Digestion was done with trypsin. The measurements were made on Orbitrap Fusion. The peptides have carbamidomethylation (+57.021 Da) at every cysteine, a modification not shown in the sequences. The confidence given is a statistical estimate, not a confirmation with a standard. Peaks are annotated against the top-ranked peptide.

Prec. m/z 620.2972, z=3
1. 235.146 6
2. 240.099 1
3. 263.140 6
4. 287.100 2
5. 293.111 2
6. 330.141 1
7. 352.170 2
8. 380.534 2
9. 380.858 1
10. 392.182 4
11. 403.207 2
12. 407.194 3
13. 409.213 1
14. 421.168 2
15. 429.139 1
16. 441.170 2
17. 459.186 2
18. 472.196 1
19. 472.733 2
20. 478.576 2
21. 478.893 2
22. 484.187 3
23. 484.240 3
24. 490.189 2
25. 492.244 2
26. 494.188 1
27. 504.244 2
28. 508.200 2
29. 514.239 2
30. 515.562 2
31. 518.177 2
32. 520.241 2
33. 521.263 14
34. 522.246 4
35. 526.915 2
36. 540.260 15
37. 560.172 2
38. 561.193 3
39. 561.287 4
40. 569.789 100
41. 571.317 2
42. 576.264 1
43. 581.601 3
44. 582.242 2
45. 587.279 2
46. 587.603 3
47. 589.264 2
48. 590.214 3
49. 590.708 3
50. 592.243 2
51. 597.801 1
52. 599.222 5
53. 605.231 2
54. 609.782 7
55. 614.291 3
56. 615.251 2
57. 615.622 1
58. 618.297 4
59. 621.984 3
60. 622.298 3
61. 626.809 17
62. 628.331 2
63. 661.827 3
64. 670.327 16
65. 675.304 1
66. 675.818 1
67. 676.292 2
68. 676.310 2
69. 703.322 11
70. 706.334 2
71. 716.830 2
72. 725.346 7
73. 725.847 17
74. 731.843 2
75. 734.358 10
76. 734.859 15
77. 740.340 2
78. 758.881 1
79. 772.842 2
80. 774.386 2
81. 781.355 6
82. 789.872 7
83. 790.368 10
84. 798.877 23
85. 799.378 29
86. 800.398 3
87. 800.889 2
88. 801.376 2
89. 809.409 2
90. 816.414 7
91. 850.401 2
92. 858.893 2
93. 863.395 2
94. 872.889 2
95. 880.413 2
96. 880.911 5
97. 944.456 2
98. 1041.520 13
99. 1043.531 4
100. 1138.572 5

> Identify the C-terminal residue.
That is arginine (R).

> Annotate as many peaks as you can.
235.146,a(2)
263.140,b(2)
293.111,int(YE)
330.141,int(QSN)
352.170,y(5)++
392.182,b(3)
403.207,y(3)
421.168,int(YEQ)
472.733,y(7)++
492.244,a(4)
508.200,int(YEQS)
520.241,b(4)
521.263,y(8)++
540.260,y(4)
561.287,y(9)-NH3++
569.789,y(9)++
587.279,y(14)+++
589.264,b(5)-H2O
614.291,prec-H2O+++
618.297,y(10)-NH3++
626.809,y(10)++
661.827,y(11)-NH3++
670.327,y(11)++
703.322,y(5)
725.346,y(12)-H2O++
725.847,y(12)-NH3++
734.358,y(12)++
734.859,y(12)++ M+1
789.872,y(13)-H2O++
790.368,y(13)-NH3++
798.877,y(13)++
799.378,y(6)-NH3
816.414,y(6)
880.413,y(14)++
944.456,y(7)
1041.520,y(8)
1138.572,y(9)

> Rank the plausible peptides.
1. VYEQSNPPQLYHNNR | secure